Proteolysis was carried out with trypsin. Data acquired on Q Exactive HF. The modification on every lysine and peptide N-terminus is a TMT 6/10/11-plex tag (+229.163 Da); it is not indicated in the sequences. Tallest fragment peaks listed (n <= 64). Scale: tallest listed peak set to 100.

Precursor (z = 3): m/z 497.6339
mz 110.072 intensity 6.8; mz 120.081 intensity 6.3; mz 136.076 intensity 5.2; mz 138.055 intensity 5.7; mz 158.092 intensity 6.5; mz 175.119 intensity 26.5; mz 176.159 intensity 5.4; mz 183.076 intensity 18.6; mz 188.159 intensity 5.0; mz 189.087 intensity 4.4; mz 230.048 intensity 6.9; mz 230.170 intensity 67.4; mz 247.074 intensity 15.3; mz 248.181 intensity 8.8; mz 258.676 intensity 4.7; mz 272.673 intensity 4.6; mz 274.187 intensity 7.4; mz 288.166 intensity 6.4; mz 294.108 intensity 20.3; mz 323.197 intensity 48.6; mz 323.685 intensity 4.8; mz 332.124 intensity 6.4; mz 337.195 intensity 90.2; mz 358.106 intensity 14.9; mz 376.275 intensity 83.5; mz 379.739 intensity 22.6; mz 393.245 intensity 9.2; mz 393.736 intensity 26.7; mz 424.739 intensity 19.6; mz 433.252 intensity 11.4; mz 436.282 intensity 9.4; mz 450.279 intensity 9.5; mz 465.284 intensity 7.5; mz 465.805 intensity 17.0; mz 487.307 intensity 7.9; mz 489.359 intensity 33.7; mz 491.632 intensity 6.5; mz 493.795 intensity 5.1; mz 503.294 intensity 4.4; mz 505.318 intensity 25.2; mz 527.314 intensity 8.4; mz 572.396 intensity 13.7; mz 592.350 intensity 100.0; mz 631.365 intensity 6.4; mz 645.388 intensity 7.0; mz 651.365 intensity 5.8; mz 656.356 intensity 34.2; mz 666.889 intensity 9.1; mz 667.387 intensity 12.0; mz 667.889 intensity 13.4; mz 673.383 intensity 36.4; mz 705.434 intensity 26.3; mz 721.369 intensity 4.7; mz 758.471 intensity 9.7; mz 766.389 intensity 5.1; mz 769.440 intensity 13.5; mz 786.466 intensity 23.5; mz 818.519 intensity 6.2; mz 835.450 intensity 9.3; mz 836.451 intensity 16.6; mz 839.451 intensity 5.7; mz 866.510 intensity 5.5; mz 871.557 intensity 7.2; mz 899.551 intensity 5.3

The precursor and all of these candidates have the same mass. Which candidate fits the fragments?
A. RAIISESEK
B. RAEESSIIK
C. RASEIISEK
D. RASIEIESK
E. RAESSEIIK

Best fit: C
Number of matched b and y ions: 6 for A, 2 for B, 13 for C, 8 for D and 5 for E.

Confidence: 99%
Ions assigned:
m/z 230.170: intact tag
m/z 272.673: b3²⁺
m/z 288.166: y3-NH3²⁺
m/z 337.195: b4²⁺
m/z 376.275: y1
m/z 393.736: b5²⁺
m/z 450.279: b6²⁺
m/z 487.307: y2-H2O
m/z 491.632: precursor-H2O³⁺
m/z 493.795: b7²⁺
m/z 505.318: y2
m/z 527.314: b3-NH3
m/z 592.350: y3
m/z 645.388: a4
m/z 656.356: b4-NH3
m/z 673.383: b4
m/z 705.434: y4
m/z 758.471: a5
m/z 769.440: b5-NH3
m/z 786.466: b5
m/z 818.519: y5
m/z 871.557: a6
m/z 899.551: b6